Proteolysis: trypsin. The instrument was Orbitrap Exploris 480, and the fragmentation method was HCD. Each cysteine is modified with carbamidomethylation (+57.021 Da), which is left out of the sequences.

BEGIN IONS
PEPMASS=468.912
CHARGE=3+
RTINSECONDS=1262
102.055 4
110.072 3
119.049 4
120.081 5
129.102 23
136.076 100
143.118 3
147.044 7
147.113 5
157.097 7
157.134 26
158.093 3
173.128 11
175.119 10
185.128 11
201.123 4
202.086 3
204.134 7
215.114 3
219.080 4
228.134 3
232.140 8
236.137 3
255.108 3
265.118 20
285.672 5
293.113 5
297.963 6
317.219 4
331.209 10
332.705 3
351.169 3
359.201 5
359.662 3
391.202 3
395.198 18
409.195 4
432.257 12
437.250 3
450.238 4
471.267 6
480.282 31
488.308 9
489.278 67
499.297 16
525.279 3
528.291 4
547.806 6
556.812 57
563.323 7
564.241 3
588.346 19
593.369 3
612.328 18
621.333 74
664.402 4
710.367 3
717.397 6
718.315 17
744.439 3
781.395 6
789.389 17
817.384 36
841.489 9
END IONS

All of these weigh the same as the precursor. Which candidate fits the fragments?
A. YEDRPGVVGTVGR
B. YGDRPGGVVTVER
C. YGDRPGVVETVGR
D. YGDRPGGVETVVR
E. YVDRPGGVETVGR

Candidate A: YEDRPGVVGTVGR. Totals of matched b and y ions: 17 for A, 2 for B, 5 for C, 2 for D and 7 for E.

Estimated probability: 99%
Labelled peaks: 175.119 -> y1, 232.140 -> y2, 331.209 -> y3, 432.257 -> y4, 489.278 -> y5, 588.346 -> y6, 744.439 -> y8, 841.489 -> y9, 499.297 -> y10++, 556.812 -> y11++, 621.333 -> y12++, 293.113 -> b2, 564.241 -> b4, 718.315 -> b6, 359.662 -> b6++, 817.384 -> b7, 409.195 -> b7++, 158.093 -> y1-NH3, 215.114 -> y2-NH3, 471.267 -> y5-H2O, 236.137 -> y5-H2O++, 285.672 -> y6-H2O++, 547.806 -> y11-H2O++, 612.328 -> y12-H2O++, 265.118 -> a2, 789.389 -> a7, 173.128 -> int. TV-CO, 201.123 -> int. TV, 102.055 -> immonium E, 136.076 -> immonium Y
Probable co-eluting peptide: GVAM[Oxidation]IVM[Oxidation]GK/2 at m/z 469.25, with 147.113 -> y1, 157.097 -> b2, 204.134 -> y2, 228.134 -> b3, 351.169 -> y3, 450.238 -> y4, 563.323 -> y5, 781.395 -> y7